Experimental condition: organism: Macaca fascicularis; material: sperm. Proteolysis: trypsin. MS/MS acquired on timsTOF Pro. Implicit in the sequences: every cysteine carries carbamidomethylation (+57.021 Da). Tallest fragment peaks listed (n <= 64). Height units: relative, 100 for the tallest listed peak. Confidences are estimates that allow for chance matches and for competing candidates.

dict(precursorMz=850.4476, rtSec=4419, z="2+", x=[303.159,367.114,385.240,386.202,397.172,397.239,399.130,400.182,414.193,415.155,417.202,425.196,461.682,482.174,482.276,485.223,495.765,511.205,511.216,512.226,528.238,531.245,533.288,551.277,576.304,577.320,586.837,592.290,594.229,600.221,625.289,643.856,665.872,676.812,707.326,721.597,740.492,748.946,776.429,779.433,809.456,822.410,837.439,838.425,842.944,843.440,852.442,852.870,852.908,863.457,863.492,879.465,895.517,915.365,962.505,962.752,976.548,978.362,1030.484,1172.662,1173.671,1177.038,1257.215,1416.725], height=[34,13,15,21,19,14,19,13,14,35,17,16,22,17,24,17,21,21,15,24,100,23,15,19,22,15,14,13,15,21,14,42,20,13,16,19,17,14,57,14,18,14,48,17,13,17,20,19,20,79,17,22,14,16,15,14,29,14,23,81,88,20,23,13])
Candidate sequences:
#1 GDIQNPVLSSINAIMK (high, 90%)
Formula: C73H126N20O24S | Theoretical neutral mass: 1698.8975 Da | Precursor mass error: -9.9 ppm | Matched intensity: 43% | Bonds covered: 6 of 15 | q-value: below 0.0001 | Stretches of unproven order: G1-Q4, S10-K16
Matched peaks: 776.43: y7, 863.46: y8, 976.55: y9, 1172.66: y11, 586.84: y11²⁺, 643.86: y12²⁺, 414.19: b4, 528.24: b5, 625.29: b6, 837.44: b8, 397.17: b4-NH3, 511.22: b5-NH3, 707.33: b7-NH3, 386.20: a4, 397.24: internal PVLS, 1173.67: y11 isotope